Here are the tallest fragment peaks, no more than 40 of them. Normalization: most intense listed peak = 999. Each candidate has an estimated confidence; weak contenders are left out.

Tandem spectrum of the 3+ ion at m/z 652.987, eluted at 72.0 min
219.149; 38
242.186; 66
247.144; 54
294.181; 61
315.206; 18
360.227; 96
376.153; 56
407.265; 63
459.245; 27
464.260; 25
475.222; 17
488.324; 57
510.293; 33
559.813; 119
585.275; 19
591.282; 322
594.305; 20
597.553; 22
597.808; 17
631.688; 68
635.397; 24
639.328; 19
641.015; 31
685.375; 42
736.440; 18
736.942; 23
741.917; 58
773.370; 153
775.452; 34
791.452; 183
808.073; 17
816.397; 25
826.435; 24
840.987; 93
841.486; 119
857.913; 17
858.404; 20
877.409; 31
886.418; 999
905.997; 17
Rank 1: GKPQ[Deamidated]PMTATEVN[Deamidated]ELFHR, long shot, 35%
Peaks accounted for: y3 459.25; y6 816.40; y13 2+ 773.37; y15 2+ 886.42; y15 3+ 591.28; y15-H2O 2+ 877.41

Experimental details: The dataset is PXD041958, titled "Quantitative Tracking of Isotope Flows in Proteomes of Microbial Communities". The study develops a proteomic stable isotope probing method that identifies and quantifies 15N incorporation into thousands of proteins from microbial community samples. It was validated with acid mine drainage biofilm standards of known 15N enrichment and then used to follow 15N flow from established into regrowing biofilms over time. These runs are repeat injections of one dynamic SIP sample at the first time point. Sample conditions: organism: acid mine drainage microbial community; material: biofilm; time: time point 0; setting: laboratory bioreactor, 40 °C, aerobic. The enzyme used for digestion was trypsin. Fragmentation: CID; instrument: LTQ Orbitrap Velos.